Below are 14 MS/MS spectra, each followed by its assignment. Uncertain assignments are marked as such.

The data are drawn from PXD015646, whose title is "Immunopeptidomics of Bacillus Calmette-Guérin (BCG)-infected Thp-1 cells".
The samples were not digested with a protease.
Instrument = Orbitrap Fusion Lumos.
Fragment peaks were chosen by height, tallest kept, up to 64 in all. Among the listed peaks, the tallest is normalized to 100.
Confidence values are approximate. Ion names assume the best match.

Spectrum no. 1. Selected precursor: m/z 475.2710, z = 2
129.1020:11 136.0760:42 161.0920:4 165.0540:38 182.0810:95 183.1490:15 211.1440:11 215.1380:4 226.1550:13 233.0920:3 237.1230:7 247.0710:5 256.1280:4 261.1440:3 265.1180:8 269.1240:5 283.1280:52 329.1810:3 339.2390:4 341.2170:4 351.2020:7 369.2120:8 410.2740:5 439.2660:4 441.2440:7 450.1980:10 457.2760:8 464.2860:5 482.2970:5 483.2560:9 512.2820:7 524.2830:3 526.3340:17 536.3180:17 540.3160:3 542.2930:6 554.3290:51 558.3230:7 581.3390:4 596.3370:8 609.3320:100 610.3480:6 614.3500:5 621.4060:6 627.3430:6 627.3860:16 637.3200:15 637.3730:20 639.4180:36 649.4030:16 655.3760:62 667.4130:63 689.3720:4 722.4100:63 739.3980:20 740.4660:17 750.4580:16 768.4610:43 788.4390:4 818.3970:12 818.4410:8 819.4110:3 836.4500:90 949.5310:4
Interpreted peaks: 182.0810: y1, 283.1280: y2, 739.3980: y7, 836.4500: y8, 211.1440: b2, 339.2390: b3, 410.2740: b4, 554.3290: b6, 667.4130: b7, 768.4610: b8, 265.1180: y2-H2O, 818.4410: y8-H2O, 536.3180: b6-H2O, 649.4030: b7-H2O, 183.1490: a2, 526.3340: a6, 639.4180: a7, 740.4660: a8, 949.5310: prec, 215.1380: internal IT, 226.1550: internal PK, 329.1810: internal AGSI, 441.2440: internal PKAGS, 136.0760: immonium Y
Proposed peptide: LPKAGSITY
Match confidence: high
Modified residues: none; Explained intensity: 55%; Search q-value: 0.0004

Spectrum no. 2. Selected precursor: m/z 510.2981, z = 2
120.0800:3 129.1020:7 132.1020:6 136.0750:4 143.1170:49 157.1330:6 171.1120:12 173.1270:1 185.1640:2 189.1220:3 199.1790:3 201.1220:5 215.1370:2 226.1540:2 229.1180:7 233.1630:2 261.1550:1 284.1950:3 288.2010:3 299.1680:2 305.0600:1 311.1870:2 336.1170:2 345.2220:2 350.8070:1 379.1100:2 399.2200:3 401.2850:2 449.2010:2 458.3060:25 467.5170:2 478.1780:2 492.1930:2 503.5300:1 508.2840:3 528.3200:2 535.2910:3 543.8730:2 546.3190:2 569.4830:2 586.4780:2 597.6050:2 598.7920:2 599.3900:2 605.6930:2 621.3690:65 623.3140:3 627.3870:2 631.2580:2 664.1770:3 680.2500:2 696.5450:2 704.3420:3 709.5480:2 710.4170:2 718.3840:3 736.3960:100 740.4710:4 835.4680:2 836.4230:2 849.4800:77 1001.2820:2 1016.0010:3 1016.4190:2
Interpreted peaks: 132.1020: y1, 288.2010: y2, 401.2850: y3, 458.3060: y4, 621.3690: y5, 311.1870: y5++, 736.3960: y6, 849.4800: y7, 171.1120: b2, 284.1950: b3, 399.2200: b4, 718.3840: y6-H2O, 143.1170: a2, 201.1220: internal ID-CO, 229.1180: internal ID, 336.1170: internal DYG, 449.2010: internal IDYG, 136.0750: immonium Y
Proposed peptide: GIIDYGIRL
Match confidence: high
Modified residues: none; Explained intensity: 78%; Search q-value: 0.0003

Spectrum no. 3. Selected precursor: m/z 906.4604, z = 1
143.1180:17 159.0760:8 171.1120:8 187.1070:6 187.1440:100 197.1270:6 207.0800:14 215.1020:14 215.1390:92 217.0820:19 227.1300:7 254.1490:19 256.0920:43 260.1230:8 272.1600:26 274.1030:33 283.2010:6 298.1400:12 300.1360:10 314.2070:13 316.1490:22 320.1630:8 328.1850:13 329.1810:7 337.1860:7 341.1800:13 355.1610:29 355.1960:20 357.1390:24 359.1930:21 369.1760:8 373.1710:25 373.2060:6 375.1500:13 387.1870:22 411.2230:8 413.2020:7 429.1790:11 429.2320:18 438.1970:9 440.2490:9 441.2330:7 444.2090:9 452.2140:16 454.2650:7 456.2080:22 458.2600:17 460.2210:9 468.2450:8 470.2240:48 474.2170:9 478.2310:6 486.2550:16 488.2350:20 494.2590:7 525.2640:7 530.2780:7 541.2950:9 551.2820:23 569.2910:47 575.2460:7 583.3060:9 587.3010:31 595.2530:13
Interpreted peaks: 207.0800: y2, 320.1630: y3, 478.2310: y5, 215.1390: b2, 314.2070: b3, 429.2320: b4, 530.2780: b5, 587.3010: b6, 460.2210: y5-H2O, 575.2460: y6-H2O, 411.2230: b4-H2O, 569.2910: b6-H2O, 187.1440: a2, 254.1490: internal TGI-H2O, 256.0920: internal DTG-H2O, 272.1600: internal TGI, 274.1030: internal DTG, 298.1400: internal VDT-H2O, 316.1490: internal VDT, 328.1850: internal IVD, 329.1810: internal TGIG, 373.1710: internal VDTG, 387.1870: internal DTGI
Proposed peptide: TIVDTGIGM
Match confidence: low
Close rivals: TLVDTGIGM (low)
Mass alone cannot separate the I and L versions.

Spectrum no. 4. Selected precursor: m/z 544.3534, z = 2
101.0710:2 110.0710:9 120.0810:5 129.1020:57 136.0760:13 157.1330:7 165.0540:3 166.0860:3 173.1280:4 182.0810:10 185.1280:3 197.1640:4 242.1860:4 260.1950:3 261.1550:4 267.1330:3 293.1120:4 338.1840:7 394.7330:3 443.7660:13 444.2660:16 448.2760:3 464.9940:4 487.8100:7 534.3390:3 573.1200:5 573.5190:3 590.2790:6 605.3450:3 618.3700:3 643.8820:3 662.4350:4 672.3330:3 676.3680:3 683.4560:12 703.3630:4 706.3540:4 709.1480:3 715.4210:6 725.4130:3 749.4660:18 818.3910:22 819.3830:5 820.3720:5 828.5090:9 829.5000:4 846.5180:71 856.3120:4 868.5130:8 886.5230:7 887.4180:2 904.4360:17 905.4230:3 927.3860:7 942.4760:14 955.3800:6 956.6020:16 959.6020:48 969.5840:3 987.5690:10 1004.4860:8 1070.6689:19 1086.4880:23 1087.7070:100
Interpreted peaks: 260.1950: y2, 683.4560: y6, 846.5180: y7, 959.6020: y8, 242.1860: b2, 618.3700: b5, 715.4210: b6, 828.5090: b7, 956.6020: b8, 829.5000: y7-NH3, 136.0760: immonium Y
Proposed peptide: KLYGRPIKI
Match confidence: high
Modified residues: none; Explained intensity: 27%; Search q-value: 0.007

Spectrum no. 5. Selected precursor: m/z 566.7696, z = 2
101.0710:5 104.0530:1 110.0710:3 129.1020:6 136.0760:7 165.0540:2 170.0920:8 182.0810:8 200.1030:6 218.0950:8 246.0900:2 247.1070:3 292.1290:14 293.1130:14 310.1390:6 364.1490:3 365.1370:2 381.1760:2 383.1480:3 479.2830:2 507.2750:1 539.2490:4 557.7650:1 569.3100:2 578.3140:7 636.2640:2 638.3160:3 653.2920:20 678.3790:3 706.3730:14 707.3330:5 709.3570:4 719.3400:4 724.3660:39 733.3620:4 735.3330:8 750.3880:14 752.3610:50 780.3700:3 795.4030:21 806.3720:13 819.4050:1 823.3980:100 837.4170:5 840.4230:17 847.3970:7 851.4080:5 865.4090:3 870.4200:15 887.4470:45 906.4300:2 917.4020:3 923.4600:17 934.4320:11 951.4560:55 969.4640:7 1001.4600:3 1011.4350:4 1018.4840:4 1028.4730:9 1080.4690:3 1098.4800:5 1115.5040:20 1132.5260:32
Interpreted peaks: 182.0810: y1, 310.1390: y2, 381.1760: y3, 750.3880: y6, 887.4470: y7, 1018.4840: y8, 246.0900: b2, 383.1480: b3, 539.2490: b4, 653.2920: b5, 752.3610: b6, 823.3980: b7, 951.4560: b8, 292.1290: y2-H2O, 293.1130: y2-NH3, 364.1490: y3-NH3, 733.3620: y6-NH3, 870.4200: y7-NH3, 1001.4600: y8-NH3, 365.1370: b3-H2O, 636.2640: b5-NH3, 735.3330: b6-NH3, 806.3720: b7-NH3, 934.4320: b8-NH3, 218.0950: a2, 724.3660: a6, 795.4030: a7, 923.4600: a8, 557.7650: prec-H2O++, 1132.5260: prec, 200.1030: internal AQ, 507.2750: internal HRNV, 101.0710: immonium Q, 104.0530: immonium M, 110.0710: immonium H, 136.0760: immonium Y
Proposed peptide: NMHRNVAQY
Match confidence: high
Modified residues: none; Explained intensity: 77%; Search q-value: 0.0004

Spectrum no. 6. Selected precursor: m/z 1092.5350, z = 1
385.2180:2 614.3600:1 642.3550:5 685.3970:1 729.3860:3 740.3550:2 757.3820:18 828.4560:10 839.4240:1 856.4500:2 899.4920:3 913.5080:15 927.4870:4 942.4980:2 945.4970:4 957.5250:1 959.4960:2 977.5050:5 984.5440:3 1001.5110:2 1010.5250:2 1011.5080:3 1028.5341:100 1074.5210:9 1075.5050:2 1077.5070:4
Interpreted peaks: 977.5050: y8, 385.2180: b3, 642.3550: b5, 757.3820: b6, 856.4500: b7, 927.4870: b8, 913.5080: y8-CH4SO, 959.4960: y8-H2O, 740.3550: b6-NH3, 839.4240: b7-NH3, 614.3600: a5, 729.3860: a6, 828.4560: a7, 899.4920: a8, 1028.5341: prec-CH4SO, 1074.5210: prec-H2O, 1075.5050: prec-NH3
Proposed peptide: DLRKEDVAM(+15.99)
Match confidence: high
Modified residues: oxidation on M9; Explained intensity: 89%; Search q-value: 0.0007

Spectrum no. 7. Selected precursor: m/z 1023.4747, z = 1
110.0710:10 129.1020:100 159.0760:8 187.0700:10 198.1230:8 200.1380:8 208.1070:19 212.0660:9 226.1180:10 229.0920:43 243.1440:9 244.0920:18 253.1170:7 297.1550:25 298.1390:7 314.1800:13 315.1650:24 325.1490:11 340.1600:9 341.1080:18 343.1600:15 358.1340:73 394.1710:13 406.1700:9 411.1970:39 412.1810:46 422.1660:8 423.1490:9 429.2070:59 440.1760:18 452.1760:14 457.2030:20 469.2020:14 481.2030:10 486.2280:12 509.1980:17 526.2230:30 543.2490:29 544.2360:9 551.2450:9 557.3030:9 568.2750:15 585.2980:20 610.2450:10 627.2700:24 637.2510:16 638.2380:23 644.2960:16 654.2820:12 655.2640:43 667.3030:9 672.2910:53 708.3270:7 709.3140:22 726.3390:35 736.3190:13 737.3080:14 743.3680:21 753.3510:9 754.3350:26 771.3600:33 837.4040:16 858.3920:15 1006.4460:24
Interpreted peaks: 253.1170: y2, 709.3140: y6, 837.4040: y7, 187.0700: b2, 315.1650: b3, 429.2070: b4, 543.2490: b5, 672.2910: b6, 771.3600: b7, 858.3920: b8, 411.1970: b4-H2O, 412.1810: b4-NH3, 526.2230: b5-NH3, 654.2820: b6-H2O, 655.2640: b6-NH3, 753.3510: b7-H2O, 754.3350: b7-NH3, 159.0760: a2, 644.2960: a6, 743.3680: a7, 1006.4460: prec-NH3, 314.1800: internal AKN, 325.1490: internal NEV-H2O, 343.1600: internal NEV, 358.1340: internal NNE, 457.2030: internal NNEV, 486.2280: internal KNNE
Proposed peptide: DAKNNEVSF
Match confidence: high
Modified residues: none; Explained intensity: 53%; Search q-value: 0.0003

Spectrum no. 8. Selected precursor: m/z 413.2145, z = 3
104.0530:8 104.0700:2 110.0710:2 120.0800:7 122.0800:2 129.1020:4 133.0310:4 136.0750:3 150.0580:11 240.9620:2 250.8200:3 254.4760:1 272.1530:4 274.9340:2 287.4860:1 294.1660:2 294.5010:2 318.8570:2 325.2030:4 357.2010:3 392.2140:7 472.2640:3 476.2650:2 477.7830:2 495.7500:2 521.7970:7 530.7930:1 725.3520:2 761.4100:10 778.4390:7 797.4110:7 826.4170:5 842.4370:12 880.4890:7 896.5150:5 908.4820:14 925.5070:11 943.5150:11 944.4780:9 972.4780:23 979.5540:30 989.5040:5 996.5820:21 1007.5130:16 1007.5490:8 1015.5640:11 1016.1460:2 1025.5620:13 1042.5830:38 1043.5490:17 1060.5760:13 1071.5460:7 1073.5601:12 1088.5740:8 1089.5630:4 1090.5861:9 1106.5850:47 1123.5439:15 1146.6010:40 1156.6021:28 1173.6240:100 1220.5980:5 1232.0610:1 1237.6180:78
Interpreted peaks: 150.0580: y1, 1090.5861: y8, 357.2010: b5++, 842.4370: b6, 989.5040: b7, 1088.5740: b8, 1073.5601: y8-NH3, 778.4390: b6-CH4SO, 925.5070: b7-CH4SO, 972.4780: b7-NH3, 1071.5460: b8-NH3, 1060.5760: a8, 1237.6180: prec, 104.0530: immonium M, 120.0800: immonium F
Proposed peptide: M(+15.99)PRRREFVM
Match confidence: fairly high
Modified residues: oxidation on M1; Explained intensity: 29%; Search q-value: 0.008

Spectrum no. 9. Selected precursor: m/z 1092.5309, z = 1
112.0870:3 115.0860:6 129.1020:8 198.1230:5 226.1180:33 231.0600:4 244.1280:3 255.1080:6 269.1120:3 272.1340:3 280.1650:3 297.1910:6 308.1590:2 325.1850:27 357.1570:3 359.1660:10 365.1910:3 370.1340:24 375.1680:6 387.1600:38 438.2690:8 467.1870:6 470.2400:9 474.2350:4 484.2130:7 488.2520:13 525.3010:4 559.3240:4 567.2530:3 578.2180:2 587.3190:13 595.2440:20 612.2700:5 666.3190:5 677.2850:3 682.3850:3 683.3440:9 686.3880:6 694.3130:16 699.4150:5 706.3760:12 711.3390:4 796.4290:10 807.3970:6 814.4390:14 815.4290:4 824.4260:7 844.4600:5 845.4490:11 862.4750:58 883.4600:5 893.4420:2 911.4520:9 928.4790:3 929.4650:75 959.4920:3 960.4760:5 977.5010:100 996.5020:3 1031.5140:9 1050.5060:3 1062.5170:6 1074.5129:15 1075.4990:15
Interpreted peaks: 269.1120: y2, 706.3760: y6, 862.4750: y7, 977.5010: y8, 231.0600: b2, 387.1600: b3, 484.2130: b4, 612.2700: b5, 711.3390: b6, 824.4260: b7, 911.4520: b8, 844.4600: y7-H2O, 845.4490: y7-NH3, 959.4920: y8-H2O, 960.4760: y8-NH3, 467.1870: b4-NH3, 595.2440: b5-NH3, 694.3130: b6-NH3, 807.3970: b7-NH3, 893.4420: b8-H2O, 359.1660: a3, 683.3440: a6, 796.4290: a7, 883.4600: a8, 1074.5129: prec-H2O, 1075.4990: prec-NH3, 198.1230: internal PQ-CO, 226.1180: internal PQ, 272.1340: internal DR, 325.1850: internal PQV, 438.2690: internal PQVL, 525.3010: internal PQVLS, 112.0870: immonium R-NH3
Proposed peptide: DDRPQVLSY
Match confidence: high
Modified residues: none; Explained intensity: 64%; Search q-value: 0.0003

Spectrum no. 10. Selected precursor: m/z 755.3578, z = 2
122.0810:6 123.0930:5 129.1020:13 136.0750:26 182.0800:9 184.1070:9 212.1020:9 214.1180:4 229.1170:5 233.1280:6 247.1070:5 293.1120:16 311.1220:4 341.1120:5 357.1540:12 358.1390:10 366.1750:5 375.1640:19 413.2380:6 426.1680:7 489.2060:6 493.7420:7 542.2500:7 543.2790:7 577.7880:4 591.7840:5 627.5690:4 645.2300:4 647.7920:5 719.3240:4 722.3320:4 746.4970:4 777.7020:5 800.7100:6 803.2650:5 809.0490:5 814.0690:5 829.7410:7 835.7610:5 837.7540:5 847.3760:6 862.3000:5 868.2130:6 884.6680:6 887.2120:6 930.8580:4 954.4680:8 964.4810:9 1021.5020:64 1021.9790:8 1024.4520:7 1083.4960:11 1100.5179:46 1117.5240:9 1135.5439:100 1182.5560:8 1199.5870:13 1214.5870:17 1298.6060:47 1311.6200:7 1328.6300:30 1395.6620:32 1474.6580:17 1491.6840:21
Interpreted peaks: 182.0800: y1, 311.1220: y2, 964.4810: y9, 1021.5020: y10, 1135.5439: y11, 1298.6060: y12, 1395.6620: y13, 212.1020: b2, 375.1640: b3, 489.2060: b4, 493.7420: b10++, 1100.5179: b11, 1199.5870: b12, 1328.6300: b13, 293.1120: y2-H2O, 1117.5240: y11-H2O, 357.1540: b3-H2O, 358.1390: b3-NH3, 1083.4960: b11-NH3, 542.2500: b11-NH3++, 1182.5560: b12-NH3, 591.7840: b12-NH3++, 184.1070: a2, 214.1180: internal NV, 229.1170: internal VE, 136.0750: immonium Y
Proposed peptide: NPYNGGGRVANVEY
Match confidence: high
Modified residues: none; Explained intensity: 67%; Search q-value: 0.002

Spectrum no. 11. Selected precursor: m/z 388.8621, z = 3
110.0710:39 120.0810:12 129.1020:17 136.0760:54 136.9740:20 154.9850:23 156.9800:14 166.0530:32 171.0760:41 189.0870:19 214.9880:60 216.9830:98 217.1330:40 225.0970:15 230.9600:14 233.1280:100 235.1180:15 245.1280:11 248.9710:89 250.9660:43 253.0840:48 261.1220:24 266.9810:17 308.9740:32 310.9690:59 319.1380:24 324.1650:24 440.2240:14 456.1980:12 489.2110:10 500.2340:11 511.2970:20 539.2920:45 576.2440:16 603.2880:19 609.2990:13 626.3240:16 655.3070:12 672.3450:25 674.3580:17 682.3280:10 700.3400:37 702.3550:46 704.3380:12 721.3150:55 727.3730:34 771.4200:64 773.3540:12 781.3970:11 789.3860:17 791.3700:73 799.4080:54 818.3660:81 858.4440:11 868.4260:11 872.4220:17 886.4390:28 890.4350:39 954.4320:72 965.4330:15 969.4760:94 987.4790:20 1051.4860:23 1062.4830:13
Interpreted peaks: 166.0530: y1, 253.0840: y2, 489.2110: y4, 576.2440: y5, 704.3380: y6, 791.3700: y7, 954.4320: y8, 1051.4860: y9, 189.0870: y2-CH4SO, 727.3730: y7-CH4SO, 773.3540: y7-H2O, 890.4350: y8-CH4SO, 110.0710: immonium H, 136.0760: immonium Y
Proposed peptide: IPYSKSHVSM(+15.99)
Match confidence: high
Modified residues: oxidation on M10; Explained intensity: 23%; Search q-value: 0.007

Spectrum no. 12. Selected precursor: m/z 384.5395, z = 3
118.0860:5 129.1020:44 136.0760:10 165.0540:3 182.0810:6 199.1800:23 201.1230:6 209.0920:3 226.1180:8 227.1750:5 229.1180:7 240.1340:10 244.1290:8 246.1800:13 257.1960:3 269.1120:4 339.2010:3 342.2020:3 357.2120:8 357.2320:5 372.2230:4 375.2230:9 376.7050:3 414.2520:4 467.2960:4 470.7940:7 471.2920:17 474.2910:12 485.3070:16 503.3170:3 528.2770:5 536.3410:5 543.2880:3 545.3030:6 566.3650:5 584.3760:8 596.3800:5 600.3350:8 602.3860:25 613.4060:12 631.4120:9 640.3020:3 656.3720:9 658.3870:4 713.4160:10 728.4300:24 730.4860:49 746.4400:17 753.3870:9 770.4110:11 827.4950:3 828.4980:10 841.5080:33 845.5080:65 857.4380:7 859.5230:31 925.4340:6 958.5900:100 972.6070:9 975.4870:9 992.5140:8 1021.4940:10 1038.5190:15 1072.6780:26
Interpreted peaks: 182.0810: y1, 269.1120: y2, 925.4340: y7, 1038.5190: y8, 227.1750: b2, 1021.4940: y8-NH3, 199.1800: a2, 136.0760: immonium Y
Proposed peptide: LIREEKNSY
Match confidence: fairly high
Modified residues: none; Explained intensity: 10%; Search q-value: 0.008

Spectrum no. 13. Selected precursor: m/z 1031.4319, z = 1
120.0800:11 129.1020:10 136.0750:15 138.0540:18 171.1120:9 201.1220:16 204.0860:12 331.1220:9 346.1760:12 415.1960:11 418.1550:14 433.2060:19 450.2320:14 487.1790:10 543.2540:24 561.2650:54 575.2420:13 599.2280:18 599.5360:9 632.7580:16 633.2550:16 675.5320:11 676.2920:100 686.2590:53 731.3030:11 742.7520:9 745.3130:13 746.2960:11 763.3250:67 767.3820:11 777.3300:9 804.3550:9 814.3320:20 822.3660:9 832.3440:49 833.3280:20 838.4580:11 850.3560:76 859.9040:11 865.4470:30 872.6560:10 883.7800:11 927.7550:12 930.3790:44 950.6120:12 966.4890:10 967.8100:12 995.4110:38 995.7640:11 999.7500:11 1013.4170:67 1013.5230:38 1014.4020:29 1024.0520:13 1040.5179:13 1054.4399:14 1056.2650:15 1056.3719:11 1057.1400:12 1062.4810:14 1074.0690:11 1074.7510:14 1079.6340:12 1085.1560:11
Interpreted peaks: 599.2280: y5, 686.2590: y6, 833.3280: y7, 930.3790: y8, 346.1760: b3, 433.2060: b4, 561.2650: b5, 676.2920: b6, 763.3250: b7, 850.3560: b8, 415.1960: b4-H2O, 543.2540: b5-H2O, 745.3130: b7-H2O, 746.2960: b7-NH3, 832.3440: b8-H2O, 171.1120: a2, 1013.4170: prec-H2O, 1014.4020: prec-NH3, 331.1220: internal SQD, 418.1550: internal SQDS, 575.2420: internal PFSQD, 120.0800: immonium F, 136.0750: immonium Y
Proposed peptide: TPFSQDSSY
Match confidence: high
Modified residues: none; Explained intensity: 57%; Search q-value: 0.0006

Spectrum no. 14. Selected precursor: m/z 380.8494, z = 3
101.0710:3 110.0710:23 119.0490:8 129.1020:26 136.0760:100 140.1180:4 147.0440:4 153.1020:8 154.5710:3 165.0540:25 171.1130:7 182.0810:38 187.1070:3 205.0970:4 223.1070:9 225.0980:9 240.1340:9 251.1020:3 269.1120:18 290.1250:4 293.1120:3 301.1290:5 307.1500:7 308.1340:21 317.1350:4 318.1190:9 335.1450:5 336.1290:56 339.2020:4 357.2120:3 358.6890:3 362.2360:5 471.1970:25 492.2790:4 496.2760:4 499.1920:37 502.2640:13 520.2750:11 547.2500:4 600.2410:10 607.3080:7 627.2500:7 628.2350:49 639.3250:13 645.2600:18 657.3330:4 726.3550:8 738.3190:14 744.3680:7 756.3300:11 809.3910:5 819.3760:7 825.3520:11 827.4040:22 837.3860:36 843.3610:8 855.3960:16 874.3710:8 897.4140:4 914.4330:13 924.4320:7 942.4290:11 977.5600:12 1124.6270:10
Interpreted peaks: 182.0810: y1, 269.1120: y2, 496.2760: y4, 645.2600: b5, 251.1020: y2-H2O, 607.3080: y5-H2O, 335.1450: b3-H2O, 336.1290: b3-NH3, 499.1920: b4-NH3, 627.2500: b5-H2O, 628.2350: b5-NH3, 756.3300: b6-NH3, 855.3960: b7-NH3, 942.4290: b8-NH3, 101.0710: a1, 187.1070: internal VS, 225.0980: internal SH, 293.1120: internal YE, 301.1290: internal HY, 339.2020: internal EKV-H2O, 357.2120: internal EKV, 520.2750: internal YEKV, 110.0710: immonium H, 136.0760: immonium Y
Proposed peptide: QSHYEKVSY
Match confidence: fairly high
Modified residues: none; Explained intensity: 52%; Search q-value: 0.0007